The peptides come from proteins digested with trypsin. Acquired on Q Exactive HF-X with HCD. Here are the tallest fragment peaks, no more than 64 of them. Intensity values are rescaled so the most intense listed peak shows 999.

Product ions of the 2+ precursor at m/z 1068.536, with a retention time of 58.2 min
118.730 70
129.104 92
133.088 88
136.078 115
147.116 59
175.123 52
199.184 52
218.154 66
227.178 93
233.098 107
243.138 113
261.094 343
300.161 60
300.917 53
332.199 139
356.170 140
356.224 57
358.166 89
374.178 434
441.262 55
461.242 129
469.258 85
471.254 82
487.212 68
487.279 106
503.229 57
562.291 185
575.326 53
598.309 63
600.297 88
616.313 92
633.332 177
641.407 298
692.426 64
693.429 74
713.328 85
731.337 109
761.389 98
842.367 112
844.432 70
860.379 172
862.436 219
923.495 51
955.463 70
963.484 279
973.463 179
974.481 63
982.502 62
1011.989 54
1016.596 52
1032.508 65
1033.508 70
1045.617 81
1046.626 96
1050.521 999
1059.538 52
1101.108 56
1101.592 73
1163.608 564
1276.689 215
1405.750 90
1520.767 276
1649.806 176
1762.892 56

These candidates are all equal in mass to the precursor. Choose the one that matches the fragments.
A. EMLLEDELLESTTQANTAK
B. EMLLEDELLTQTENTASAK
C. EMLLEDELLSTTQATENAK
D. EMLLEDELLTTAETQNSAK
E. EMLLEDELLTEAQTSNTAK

EMLLEDELLSTTQATENAK, candidate C. Series b and y, matched ions: 15 for A, 14 for B, 21 for C, 14 for D and 14 for E.

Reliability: 0.99
Peak labels: y(1) 147.116 | y(2) 218.154 | y(3) 332.199 | y(4) 461.242 | y(5) 562.291 | y(6) 633.332 | y(7) 761.389 | y(8) 862.436 | y(9) 963.484 | y(10) 1050.521 | y(11) 1163.608 | y(12) 1276.689 | y(13) 1405.750 | y(14) 1520.767 | y(15) 1649.806 | y(16) 1762.892 | b(2) 261.094 | b(3) 374.178 | b(5) 616.313 | b(6) 731.337 | b(7) 860.379 | b(8) 973.463 | y(1)-H2O 129.104 | y(8)-H2O 844.432 | y(10)-H2O 1032.508 | y(10)-NH3 1033.508 | b(3)-H2O 356.170 | b(4)-H2O 469.258 | b(6)-H2O 713.328 | b(7)-H2O 842.367 | b(8)-H2O 955.463 | a(2) 233.098 | p-H2O++ 1059.538 | int(LL-CO) 199.184 | int(LL) 227.178 | int(LE) 243.138 | int(LLE) 356.224 | int(LED) 358.166 | int(LLED) 471.254 | int(LEDE) 487.212